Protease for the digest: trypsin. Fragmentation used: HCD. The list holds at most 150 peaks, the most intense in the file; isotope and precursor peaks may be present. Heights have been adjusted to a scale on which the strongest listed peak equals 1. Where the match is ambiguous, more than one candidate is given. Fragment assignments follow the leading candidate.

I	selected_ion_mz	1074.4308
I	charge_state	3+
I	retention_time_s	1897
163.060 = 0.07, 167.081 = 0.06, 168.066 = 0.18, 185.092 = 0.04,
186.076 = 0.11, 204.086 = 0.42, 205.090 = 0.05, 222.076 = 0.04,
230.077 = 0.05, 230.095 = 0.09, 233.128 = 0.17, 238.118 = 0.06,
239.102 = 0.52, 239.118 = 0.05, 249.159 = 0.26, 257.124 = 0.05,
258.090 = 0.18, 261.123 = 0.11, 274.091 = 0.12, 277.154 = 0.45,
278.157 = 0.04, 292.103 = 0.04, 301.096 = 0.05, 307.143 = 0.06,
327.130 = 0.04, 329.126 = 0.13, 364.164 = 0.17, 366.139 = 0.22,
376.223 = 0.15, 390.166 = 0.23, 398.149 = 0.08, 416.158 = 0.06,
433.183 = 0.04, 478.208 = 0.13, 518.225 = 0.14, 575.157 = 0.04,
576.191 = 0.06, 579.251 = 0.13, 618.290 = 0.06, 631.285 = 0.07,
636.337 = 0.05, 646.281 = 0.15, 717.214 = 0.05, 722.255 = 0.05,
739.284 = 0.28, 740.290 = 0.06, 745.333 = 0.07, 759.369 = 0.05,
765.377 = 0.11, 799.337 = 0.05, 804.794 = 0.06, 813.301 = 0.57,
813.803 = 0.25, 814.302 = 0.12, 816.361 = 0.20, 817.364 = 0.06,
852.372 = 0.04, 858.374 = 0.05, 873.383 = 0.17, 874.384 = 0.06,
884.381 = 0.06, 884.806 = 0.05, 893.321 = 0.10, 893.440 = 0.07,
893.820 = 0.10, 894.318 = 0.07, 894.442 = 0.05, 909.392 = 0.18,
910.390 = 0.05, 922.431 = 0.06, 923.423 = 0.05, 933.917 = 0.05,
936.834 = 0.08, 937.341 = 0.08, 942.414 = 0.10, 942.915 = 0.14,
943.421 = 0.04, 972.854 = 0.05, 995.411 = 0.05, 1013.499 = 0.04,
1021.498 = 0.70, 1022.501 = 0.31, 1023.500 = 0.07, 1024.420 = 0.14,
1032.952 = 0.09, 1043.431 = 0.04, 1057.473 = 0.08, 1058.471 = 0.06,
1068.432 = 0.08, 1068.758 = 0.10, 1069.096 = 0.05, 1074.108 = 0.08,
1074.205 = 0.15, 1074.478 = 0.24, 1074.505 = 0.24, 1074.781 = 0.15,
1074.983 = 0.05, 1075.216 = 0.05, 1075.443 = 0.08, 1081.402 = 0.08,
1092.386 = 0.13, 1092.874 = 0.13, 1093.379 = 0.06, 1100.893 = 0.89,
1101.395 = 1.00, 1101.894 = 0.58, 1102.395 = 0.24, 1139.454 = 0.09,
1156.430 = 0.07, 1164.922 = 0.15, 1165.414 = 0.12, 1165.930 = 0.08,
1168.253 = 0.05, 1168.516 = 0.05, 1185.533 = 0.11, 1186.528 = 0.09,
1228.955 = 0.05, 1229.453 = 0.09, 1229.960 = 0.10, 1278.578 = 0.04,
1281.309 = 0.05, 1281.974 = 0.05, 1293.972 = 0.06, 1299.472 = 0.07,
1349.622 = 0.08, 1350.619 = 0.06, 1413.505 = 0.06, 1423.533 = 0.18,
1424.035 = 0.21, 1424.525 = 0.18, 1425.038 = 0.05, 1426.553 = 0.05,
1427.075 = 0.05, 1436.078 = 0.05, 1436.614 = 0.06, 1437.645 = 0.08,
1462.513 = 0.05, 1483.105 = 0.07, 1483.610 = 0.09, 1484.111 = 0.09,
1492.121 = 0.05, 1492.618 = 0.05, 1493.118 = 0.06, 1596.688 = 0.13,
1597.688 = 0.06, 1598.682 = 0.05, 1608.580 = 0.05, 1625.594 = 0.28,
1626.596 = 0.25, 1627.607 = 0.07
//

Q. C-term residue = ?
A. Lysine, i.e. K.

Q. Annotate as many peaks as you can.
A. 1101.395 -> y19 2+ isotope | 1100.893 -> y19 2+ | 1021.498 -> b9 | 1101.894 -> y19 2+ 2nd isotope | 813.301 -> y14 2+ | 277.154 -> b2 | 1022.501 -> b9 isotope | 1625.594 -> y14 | 739.284 -> y6 | 249.159 -> a2 | 1626.596 -> y14 isotope | 813.803 -> y14 2+ isotope | 1102.395 -> y19 2+ 3rd isotope | 390.166 -> int(PYE) | 1424.035 -> y25 2+ isotope | 909.392 -> y8 | 1424.525 -> y25 2+ 2nd isotope | 1423.533 -> y25 2+ | 258.090 -> int(PC[+57.0215]) | 233.128 -> int(PY-CO) | 364.164 -> y3 | 376.223 -> b3 | 1164.922 -> y21 2+ | 646.281 -> int(PYEQGA) | 1024.420 -> y9 | 518.225 -> int(PYEQ) | 478.208 -> y4 | 579.251 -> y5 | 1092.386 -> y19-NH3 2+ | 329.126 -> int(APC[+57.0215]) | 1596.688 -> b14 | 814.302 -> y14 2+ 2nd isotope | 1165.414 -> y21 2+ isotope | 261.123 -> int(PY) | 765.377 -> b6 | 893.820 -> y15 2+ isotope | 893.321 -> y15 2+ | 1068.758 -> parent-H2O 3+ isotope | 1229.960 -> y22 2+ 2nd isotope | 1229.453 -> y22 2+ isotope | 230.095 -> int(PC[+57.0215]-CO) | 1139.454 -> y10 | 936.834 -> y16 2+ | 937.341 -> y16 2+ isotope | 1068.432 -> parent-H2O 3+ | 1349.622 -> b12 | 1023.500 -> b9 2nd isotope | 1627.607 -> y14 2nd isotope | 1299.472 -> y11 | 893.440 -> b7 | 894.318 -> y15 2+ 2nd isotope | 307.143 -> y2 | 1350.619 -> b12 isotope | 740.290 -> y6 isotope | 1597.688 -> b14 isotope | 804.794 -> y14-NH3 2+ | 1413.505 -> y12 | 416.158 -> int(PC[+57.0215]AS) | 576.191 -> int(PC[+57.0215]ASC[+57.0215]) | 1425.038 -> y25 2+ 3rd isotope | 230.077 -> int(DN) | 1598.682 -> b14 2nd isotope | 1228.955 -> y22 2+ | 257.124 -> int(QGA) | 884.806 -> y15-NH3 2+ | 1069.096 -> parent-H2O 3+ 2nd isotope | 722.255 -> y6-NH3 | 894.442 -> b7 isotope | 717.214 -> int(PDNC[+57.0215]DD) | 910.390 -> y8 isotope | 1608.580 -> y14-NH3 | 636.337 -> b5 | 852.372 -> y7 | 278.157 -> b2 isotope | 327.130 -> int(PDN) | 1278.578 -> b11

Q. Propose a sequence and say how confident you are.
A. {"LYVPYEQGAPC[+57.0215]ASC[+57.0215]PDNC[+57.0215]DDGLC[+57.0215]TNGC[+57.0215]K": "high, 99%"}
Probable co-eluting peptide: FPSGNQGGAGPSQGSGGGTGGSVYTEDNDDDLYG [z=3] - 239.102 -> y2 | 631.285 -> b6 | 816.361 -> b9 | 873.383 -> b10 | 1057.473 -> b12 | 1156.430 -> y10 | 1185.533 -> b13